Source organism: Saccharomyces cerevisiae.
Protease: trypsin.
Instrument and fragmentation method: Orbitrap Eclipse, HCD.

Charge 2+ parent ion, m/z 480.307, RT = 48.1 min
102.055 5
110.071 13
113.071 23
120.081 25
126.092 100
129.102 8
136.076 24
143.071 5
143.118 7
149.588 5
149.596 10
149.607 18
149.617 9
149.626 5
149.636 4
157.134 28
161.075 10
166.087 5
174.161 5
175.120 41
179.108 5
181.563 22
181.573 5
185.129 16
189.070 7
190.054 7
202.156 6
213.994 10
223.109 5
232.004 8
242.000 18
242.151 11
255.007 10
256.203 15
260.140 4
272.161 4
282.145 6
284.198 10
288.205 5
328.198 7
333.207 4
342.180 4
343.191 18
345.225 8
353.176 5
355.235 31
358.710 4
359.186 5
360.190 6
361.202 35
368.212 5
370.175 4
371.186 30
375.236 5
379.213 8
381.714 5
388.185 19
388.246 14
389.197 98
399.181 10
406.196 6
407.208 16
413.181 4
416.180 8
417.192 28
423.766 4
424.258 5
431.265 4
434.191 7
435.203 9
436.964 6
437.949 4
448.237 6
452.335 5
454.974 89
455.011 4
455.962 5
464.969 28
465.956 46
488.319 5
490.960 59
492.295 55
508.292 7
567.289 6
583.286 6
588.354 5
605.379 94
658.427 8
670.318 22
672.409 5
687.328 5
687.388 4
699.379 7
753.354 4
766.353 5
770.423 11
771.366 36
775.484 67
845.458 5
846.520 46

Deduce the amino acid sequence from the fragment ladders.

The precursor at m/z 480.307, charge 2+, has a neutral mass of 958.599 Da.

The y series is read from the C-terminus and starts from water plus a proton (19.018):
y1 175.120: +156.102 = R
y 345.225: +170.105 = a gap consistent with A + V, or G + L/I
y 492.295: +147.070 = F
y 605.379: +113.084 = L/I
y 775.484: +170.105 = a gap consistent with A + V, or G + L/I
y 846.520: +71.036 = A
Between the last y ion and the whole peptide (MH+): 113.09 = L/I

Reading from the N-terminal end, the b series starts at a proton (1.007):
b2 185.129: +184.122 = a gap consistent with A + L/I
b 355.235: +170.106 = a gap consistent with A + V, or G + L/I

Together the steps give LA<gap 170.106>LF<gap 170.105>R, with each open stretch written as its mass. L is written for L/I.

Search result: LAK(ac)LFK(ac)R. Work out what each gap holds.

170.106 Da is K(ac), whose residues add up to 170.106.
170.105 Da is K(ac), whose residues add up to 170.106.
Its calculated mass is 958.596 Da, and the precursor gives 958.599.

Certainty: 0.90
Ions assigned:
y1: 175.120
y2: 345.225
y3: 492.295
y4: 605.379
y5: 775.484
y5^2: 388.246
y6: 846.520
y6^2: 423.766
b2: 185.129
b3: 355.235
y2-NH3: 328.198
y4-NH3: 588.354
a2: 157.134
internal-K(ac)LF: 431.265
imm(F): 120.081
imm(K(ac)-NH3): 126.092
imm(K(ac)): 143.118